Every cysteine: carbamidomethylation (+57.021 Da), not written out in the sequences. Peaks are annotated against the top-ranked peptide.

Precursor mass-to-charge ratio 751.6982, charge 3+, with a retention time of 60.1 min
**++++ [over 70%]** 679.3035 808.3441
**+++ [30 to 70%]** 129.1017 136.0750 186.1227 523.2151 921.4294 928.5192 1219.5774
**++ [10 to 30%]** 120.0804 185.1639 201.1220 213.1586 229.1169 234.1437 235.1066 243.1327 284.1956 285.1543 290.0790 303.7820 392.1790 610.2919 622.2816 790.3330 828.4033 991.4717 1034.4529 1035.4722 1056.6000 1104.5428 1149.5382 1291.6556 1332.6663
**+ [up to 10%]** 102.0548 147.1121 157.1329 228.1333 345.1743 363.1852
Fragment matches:
147.1121	y1 +K
234.1437	y2 +S
363.1852	y3 +E
523.2151	y4 +C
622.2816	y5 +V
679.3035	y6 +G
808.3441	y7 +E
921.4294	y8 +I
1149.5382	y10 +DI
186.1227	b2 +GK
828.4033	b8
991.4717	b9 +Y
1104.5428	b10 +L
1219.5774	b11 +D
610.2919	b11++
1332.6663	b12 +I
129.1017	y1-H2O
345.1743	y3-H2O
790.3330	y7-H2O
201.1220	int LS
229.1169	int LD
243.1327	int IE
290.0790	int CE
392.1790	int YLD
102.0548	Imm-E
136.0750	Imm-Y
Candidate peptides:
  GKPLSESEYLDIIEGVCESK (99%)
Formula: C97H157N23O36S
Monoisotopic mass: 2252.0882 Da
Mass error: -6.9 ppm
Protein: Marginal zone B- and B1-cell-specific protein-like (LOC116292285, A0A6P8HKK5)
Position in protein: 76-95
Neutral mass: 2252.073 Da

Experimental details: Sample source (organism): Actinia fragacea. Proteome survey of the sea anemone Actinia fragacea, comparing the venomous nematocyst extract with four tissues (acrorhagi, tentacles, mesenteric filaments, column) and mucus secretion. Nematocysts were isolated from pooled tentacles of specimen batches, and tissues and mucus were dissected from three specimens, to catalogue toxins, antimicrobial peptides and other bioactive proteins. Sample conditions: extract: SDT buffer protein extract, trypsin digest. Peptides were produced with trypsin as the protease. MS instrument: Q Exactive HF | fragmentation: HCD.